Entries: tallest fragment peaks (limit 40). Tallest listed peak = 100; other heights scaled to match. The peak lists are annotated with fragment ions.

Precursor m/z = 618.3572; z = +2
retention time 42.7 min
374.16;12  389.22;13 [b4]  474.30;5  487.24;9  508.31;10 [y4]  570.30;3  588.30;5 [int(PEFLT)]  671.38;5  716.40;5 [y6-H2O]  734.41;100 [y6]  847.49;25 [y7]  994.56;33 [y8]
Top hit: AGIFIPEFLTK (90%)
Modifications: none; Molecular formula: C61H94N12O15; Calculated monoisotopic mass: 1234.6962 Da; Intensity explained: 85%; Backbone bonds with an ion: 4 of 10; Neutral mass: 1234.700 Da; Residues whose order the peaks leave open: A1-I3, P6-E7, F8-K11

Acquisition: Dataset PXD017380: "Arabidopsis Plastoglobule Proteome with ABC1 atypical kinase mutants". The sample under study is from Arabidopsis thaliana. Conditions of this sample: strain: Col-0; time: 2.5 weeks growth; medium: soil, 16 hour photoperiod. The protease used was trypsin. Instrument | Q Exactive.